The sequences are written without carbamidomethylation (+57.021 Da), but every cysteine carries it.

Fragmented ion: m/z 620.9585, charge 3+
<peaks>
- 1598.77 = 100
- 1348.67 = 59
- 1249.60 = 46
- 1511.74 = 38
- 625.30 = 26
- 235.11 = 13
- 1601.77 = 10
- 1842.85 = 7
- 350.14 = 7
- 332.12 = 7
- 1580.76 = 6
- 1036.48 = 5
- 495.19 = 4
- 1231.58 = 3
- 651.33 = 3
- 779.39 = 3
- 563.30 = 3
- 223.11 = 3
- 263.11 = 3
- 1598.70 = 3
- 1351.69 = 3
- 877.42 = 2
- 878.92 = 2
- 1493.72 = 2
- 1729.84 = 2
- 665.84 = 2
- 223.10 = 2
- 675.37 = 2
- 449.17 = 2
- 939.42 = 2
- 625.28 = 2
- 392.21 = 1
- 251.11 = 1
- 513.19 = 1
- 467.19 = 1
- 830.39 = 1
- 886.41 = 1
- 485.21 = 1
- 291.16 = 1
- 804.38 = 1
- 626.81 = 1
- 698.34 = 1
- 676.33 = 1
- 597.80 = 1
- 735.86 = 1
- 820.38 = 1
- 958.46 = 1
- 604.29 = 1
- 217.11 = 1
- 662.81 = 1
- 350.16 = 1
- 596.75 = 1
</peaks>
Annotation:
b(3)-H2O 332.12
y(4) 392.21
b(4)-H2O 495.19
y(13)^2 625.30
y(7) 651.33
y(14)-H2O^2 665.84
y(9) 779.39
y(10) 939.42
y(11) 1036.48
y(13) 1249.60
y(14) 1348.67
y(15)-H2O 1493.72
y(15) 1511.74
y(16)-H2O 1580.76
y(16) 1598.77
Peptide candidates:
#1 DFSYVGRPCGASTATGSK (confident)
Modifications: only the fixed ones
Elemental formula: C78H121N23O28S
Theoretical neutral mass: 1859.8472 Da
Mass error: +3.5 ppm
Intensity explained: 77%
Cleavages seen: 9 of 17
Neutral mass: 1859.854 Da

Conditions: Enzyme: trypsin. Data acquired on timsTOF Pro.